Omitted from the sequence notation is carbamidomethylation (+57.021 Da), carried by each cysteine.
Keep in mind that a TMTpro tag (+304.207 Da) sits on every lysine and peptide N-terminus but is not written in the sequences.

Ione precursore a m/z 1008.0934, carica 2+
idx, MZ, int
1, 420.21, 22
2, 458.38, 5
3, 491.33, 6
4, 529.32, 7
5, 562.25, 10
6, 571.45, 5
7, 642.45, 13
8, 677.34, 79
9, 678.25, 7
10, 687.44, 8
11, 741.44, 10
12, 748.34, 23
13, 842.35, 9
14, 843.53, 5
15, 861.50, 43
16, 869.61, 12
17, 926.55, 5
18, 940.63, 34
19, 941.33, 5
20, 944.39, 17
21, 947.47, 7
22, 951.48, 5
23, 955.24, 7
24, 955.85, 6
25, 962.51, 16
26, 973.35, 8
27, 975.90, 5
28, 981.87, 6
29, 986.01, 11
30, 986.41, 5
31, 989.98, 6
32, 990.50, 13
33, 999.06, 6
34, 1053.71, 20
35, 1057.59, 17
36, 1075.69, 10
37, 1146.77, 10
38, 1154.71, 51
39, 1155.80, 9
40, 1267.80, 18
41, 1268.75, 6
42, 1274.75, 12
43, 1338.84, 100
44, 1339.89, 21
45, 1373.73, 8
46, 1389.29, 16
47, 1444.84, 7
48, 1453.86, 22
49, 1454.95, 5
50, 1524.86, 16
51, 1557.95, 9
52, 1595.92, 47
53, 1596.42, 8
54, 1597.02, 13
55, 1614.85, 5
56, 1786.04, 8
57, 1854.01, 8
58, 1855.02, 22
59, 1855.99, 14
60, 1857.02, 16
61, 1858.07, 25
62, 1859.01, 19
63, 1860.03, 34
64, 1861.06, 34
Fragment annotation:
m/z 458.38: y4
m/z 571.45: y5
m/z 642.45: y6
m/z 741.44: y7
m/z 869.61: y8
m/z 940.63: y9
m/z 1053.71: y10
m/z 1154.71: y11
m/z 1267.80: y12
m/z 1338.84: y13
m/z 1453.86: y14
m/z 1524.86: y15
m/z 1595.92: y16
m/z 420.21: b1
m/z 491.33: b2
m/z 562.25: b3
m/z 677.34: b4
m/z 748.34: b5
m/z 861.50: b6
m/z 962.51: b7
m/z 1075.69: b8
m/z 1146.77: b9
m/z 1274.75: b10
m/z 1373.73: b11
m/z 1444.84: b12
m/z 1557.95: b13
m/z 1614.85: b14
m/z 944.39: b7-18
m/z 1057.59: b8-18
m/z 999.06: precursor-18(2+)
m/z 678.25: b4 iso1
m/z 1155.80: y11 iso1
m/z 1268.75: y12 iso1
m/z 1339.89: y13 iso1
m/z 1454.95: y14 iso1
Suggested sequence: N[+0.9840]AADALTIAQVALGLLR (confidence 99%)
Modifications: deamidation on N1; Chemical formula: C83[13C]7H156N22[15N]2O27; Calculated mass: 2014.1747 Da; Precursor error: -1.2 ppm; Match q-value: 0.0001; Protein match: Peptidase M20 domain-containing protein 2 (KY5_3422c, A0A291Q9G8); Precursor neutral mass: 2014.172 Da

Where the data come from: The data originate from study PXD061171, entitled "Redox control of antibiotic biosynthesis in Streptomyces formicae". The sample material stems from Streptomyces formicae. Recorded for this sample: material: whole-cell biomass; medium: SFM agar; time: 5 days growth. Proteolysis: trypsin. Note that the data were acquired on Orbitrap Eclipse with CID fragmentation. MS2 resolution: low (0.5 m/z tolerance).